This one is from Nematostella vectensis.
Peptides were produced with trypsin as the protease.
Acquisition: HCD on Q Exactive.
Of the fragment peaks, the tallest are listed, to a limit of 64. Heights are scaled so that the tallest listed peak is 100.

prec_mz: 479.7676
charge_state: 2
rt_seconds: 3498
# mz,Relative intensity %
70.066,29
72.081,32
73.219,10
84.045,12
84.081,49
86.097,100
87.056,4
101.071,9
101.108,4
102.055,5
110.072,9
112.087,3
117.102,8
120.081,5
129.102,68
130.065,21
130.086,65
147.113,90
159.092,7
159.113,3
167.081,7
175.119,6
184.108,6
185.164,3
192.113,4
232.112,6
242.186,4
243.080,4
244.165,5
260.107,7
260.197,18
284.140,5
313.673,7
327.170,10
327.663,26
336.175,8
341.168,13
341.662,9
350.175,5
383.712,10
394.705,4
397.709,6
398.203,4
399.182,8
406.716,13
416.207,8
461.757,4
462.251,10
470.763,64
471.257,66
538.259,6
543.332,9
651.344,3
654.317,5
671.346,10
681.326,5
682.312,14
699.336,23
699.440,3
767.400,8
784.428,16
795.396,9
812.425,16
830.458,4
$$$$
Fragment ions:
mz,ion
147.113,y1
260.197,y2
543.332,y4
699.440,y5
830.458,y6
260.107,b2
416.207,b3
699.336,b5
350.175,b5^2
812.425,b6
406.716,b6^2
129.102,y1-18
130.086,y1-17
242.186,y2-18
243.080,b2-17
398.203,b3-18
399.182,b3-17
681.326,b5-18
682.312,b5-17
341.168,b5-18^2
341.662,b5-17^2
795.396,b6-17
397.709,b6-18^2
101.071,a1
232.112,a2
671.346,a5
784.428,a6
470.763,parent-18^2
471.257,parent-17^2
284.140,int. PW
70.066,imm. P
84.045,imm. Q-17
84.081,imm. K-17
86.097,imm. L/I
101.108,imm. K
112.087,imm. R-17
159.092,imm. W
Leading candidate: QMRPWLK
Confidence: fairly high
Precursor error: -1.2 ppm; Share of listed intensity explained: 78%; Cleavages seen: 5 of 6; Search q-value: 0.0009; Precursor neutral mass: 957.521 Da; Residues the ladder does not order: P4-W5